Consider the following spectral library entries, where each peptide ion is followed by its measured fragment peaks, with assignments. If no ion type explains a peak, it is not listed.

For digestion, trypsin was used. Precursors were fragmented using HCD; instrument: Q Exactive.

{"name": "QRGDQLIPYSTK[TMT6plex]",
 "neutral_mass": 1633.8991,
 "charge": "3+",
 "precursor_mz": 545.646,
 "x": [101.0725,136.0771,230.1726,268.1428,376.2794,457.2199,477.3278,564.3613,585.2791,670.3699,698.3653,727.4261,783.4548,811.4481,824.4804],
 "y": [0.16,0.24,1.00,0.10,0.83,0.37,0.25,0.61,0.67,0.49,0.54,0.24,0.31,0.16,0.50],
 "label": ["a1","imm(Y)","cleaved tag","b2-NH3","y1","b4","y2","y3","b5","a6","b6","y4","a7","b7","y5"]}
Assignment confidence: 0.99

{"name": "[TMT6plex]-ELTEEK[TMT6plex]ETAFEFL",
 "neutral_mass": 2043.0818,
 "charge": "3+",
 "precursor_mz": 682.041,
 "x": [102.0564,120.0823,132.1038,173.0935,230.1722,277.1206,279.1732,594.8504,659.3725,702.3961,709.8979,745.4207,818.9473,819.4514,883.4714,883.9758],
 "y": [0.06,1.00,0.10,0.05,0.15,0.06,0.10,0.12,0.11,0.05,0.19,0.25,0.06,0.09,0.07,0.14],
 "label": ["imm(E)","imm(F)","y1","int. TA","cleaved tag","int. FE","y2","b6(2+)","b7(2+)","b4","b8(2+)","b9(2+)","b10(2+)","b10(2+) 13C","b11(2+)","b11(2+) 13C"]}
Assignment confidence: 0.99

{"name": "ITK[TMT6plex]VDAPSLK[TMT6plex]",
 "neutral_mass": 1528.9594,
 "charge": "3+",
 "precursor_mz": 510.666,
 "x": [157.0987,167.0832,185.0940,187.1461,215.1051,215.1414,230.1725,337.2292,376.2794,441.3066,459.3175,489.3649,558.3874,572.3651,572.4035,576.3976,658.4275,673.4576,744.4888,786.4994,857.5371,859.5173],
 "y": [0.14,0.07,0.13,0.13,0.09,0.08,1.00,0.22,0.77,0.28,0.20,0.40,0.16,0.19,0.18,0.74,0.07,0.56,0.09,0.38,0.08,0.07],
 "label": ["int. PS-CO","int. PS-H2O","int. PS","a2","int. VD","b2","cleaved tag","y4(2+)","y1","int. TK[TMT6plex]-H2O","int. TK[TMT6plex]","y2","y3-H2O","int. K[TMT6plex]VD","b3","y3","y8(2+)","y4","y5","b5","b6","y6"]}
Assignment confidence: 0.99

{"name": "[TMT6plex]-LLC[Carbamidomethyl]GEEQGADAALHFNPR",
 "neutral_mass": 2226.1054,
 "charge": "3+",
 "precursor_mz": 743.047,
 "x": [101.0724,102.0564,110.0727,175.1207,187.0735,230.1725,240.1000,255.1478,258.1107,272.1742,315.2624,335.6779,343.2579,369.1911,386.2186,456.3427,533.2885,588.3784,616.3746,670.3489,673.3967,774.4461,783.4348,802.4409,854.4700,903.4948,925.5079,931.4847,1040.5377,1059.5433,1168.5978],
 "y": [0.24,0.40,0.92,0.24,0.27,0.96,0.18,0.26,0.16,0.32,0.20,0.38,0.47,0.14,0.20,0.66,0.68,0.16,0.72,0.68,0.49,0.31,0.37,1.00,0.25,0.15,0.31,0.48,0.25,0.15,0.32],
 "label": ["imm(Q)","imm(E)","imm(H)","y1","int. GE","cleaved tag","int. EQ-H2O","y2-NH3","int. EQ","y2","a1","y5(2+)","b1","y3-NH3","y3","b2","y4","a3","b3","y5","b4","a5","y6","b5","y7","a6","y8","b6","y9","b7","y11"]}
Assignment confidence: 0.99

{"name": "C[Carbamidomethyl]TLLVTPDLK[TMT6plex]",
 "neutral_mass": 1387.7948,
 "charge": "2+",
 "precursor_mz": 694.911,
 "x": [133.0445,199.1822,201.1256,213.0889,215.1413,227.1777,230.1726,234.0930,244.0776,262.0881,328.2264,347.1781,357.1627,375.1734,376.2794,488.2589,489.3647,604.3917,701.4463,802.4948,901.5662,1014.6426],
 "y": [0.14,0.09,0.08,0.09,0.10,0.12,0.58,0.21,0.72,0.55,0.08,0.07,0.82,0.69,0.49,0.10,1.00,0.16,0.94,0.46,0.18,0.07],
 "label": ["a1","int. LL-CO","int. VT","int. PD","int. TL","int. LL","cleaved tag","a2","b2-H2O","b2","int. TLL","a3","b3-H2O","b3","y1","b4","y2","y3","y4","y5","y6","y7"]}
Assignment confidence: 0.99